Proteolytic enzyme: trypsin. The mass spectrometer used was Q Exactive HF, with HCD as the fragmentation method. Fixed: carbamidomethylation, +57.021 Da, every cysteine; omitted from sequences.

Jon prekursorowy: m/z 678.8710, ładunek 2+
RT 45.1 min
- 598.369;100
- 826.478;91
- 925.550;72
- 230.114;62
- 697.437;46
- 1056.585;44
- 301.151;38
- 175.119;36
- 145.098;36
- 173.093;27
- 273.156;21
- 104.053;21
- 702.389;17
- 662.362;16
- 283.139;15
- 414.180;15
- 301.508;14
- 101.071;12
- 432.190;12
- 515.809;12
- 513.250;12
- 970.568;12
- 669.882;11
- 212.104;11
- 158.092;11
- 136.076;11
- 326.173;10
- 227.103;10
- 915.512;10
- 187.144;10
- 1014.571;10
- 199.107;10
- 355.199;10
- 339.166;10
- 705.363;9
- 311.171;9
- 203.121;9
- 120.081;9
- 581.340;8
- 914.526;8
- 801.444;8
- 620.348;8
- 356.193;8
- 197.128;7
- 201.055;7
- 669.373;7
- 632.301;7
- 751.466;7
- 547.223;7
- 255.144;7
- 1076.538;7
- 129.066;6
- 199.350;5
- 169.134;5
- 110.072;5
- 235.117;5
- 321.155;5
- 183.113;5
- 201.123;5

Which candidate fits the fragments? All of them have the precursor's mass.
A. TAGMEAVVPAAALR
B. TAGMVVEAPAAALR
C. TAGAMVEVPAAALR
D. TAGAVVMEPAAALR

C, peptide TAGAMVEVPAAALR.

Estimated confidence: near certain
Ion assignments: 101.071 internal AG-CO | 104.053 immonium M | 129.066 internal AG | 145.098 a2 | 158.092 y1-NH3 | 169.134 internal VP-CO | 173.093 b2 | 175.119 y1 | 197.128 internal VP | 212.104 b3-H2O | 230.114 b3 | 273.156 a4 | 283.139 b4-H2O | 301.151 b4 | 311.171 internal PAAA | 326.173 internal EVP | 414.180 b5-H2O | 432.190 b5 | 513.250 b6-H2O | 581.340 y6-NH3 | 598.369 y6 | 697.437 y7 | 826.478 y8 | 925.550 y9 | 1056.585 y10